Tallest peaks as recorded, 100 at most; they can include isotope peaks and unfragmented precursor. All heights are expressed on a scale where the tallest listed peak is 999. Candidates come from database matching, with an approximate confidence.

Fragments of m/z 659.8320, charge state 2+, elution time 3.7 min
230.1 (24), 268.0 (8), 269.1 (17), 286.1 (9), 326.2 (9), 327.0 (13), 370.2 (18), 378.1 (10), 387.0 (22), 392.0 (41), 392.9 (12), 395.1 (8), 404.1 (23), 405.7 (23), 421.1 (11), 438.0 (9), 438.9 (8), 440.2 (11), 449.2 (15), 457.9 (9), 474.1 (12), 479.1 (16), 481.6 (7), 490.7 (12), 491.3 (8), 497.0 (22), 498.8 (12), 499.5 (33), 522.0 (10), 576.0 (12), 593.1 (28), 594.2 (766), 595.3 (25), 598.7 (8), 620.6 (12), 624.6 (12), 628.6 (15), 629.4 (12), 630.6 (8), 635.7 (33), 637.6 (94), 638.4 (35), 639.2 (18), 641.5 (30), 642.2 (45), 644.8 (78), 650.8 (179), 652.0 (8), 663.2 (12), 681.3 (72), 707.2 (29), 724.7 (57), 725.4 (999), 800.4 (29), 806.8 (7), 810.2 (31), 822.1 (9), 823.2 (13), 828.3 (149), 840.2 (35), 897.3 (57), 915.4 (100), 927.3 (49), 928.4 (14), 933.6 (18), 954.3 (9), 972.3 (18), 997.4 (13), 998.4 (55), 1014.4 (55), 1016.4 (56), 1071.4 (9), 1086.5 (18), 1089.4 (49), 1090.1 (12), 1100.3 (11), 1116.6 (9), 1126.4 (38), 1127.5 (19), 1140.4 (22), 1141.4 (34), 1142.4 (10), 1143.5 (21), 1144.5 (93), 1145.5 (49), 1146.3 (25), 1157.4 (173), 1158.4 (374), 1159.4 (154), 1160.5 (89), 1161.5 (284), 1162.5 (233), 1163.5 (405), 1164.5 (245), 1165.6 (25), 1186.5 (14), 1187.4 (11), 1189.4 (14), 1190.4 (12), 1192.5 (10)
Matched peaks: 404.1 (y3 +TQR), 638.4 (y5 +FS), 725.4 (y6 +S), 927.3 (y8 +SD), 392.0 (b1 +(+304.21)-S), 594.2 (b3 +SD), 681.3 (b4 +S), 828.3 (b5 +F), 915.4 (b6 +S), 1016.4 (b7 +T), 1144.5 (b8 +Q), 707.2 (y6-H2O), 810.2 (b5-H2O), 897.3 (b6-H2O), 998.4 (b7-H2O), 1126.4 (b8-H2O), 800.4 (a5), 650.8 (prec-H2O++), 392.9 (b1 M+1), 595.3 (b3 M+1), 639.2 (y5 M+1), 928.4 (y8 M+1), 1145.5 (b8 M+1)
Assignment: (+304.21)-SSDSFSTQR - 99%
PTMs: an iTRAQ 8-plex tag on the N-terminus; Chemical formula: C47[13C]7H87N16[15N]O21; Calculated mass: 1317.6468 Da; Intensity explained: 47%; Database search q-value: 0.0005; From protein: Aminopeptidase 2, mitochondrial (APE2, P32454); Residues: 732-740

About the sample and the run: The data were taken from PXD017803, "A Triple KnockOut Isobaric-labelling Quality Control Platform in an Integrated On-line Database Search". Derived from Saccharomyces cerevisiae. Protease used: trypsin. MS2 fragmentation method: CID. Low-resolution MS/MS; allow 0.5 m/z on fragment masses.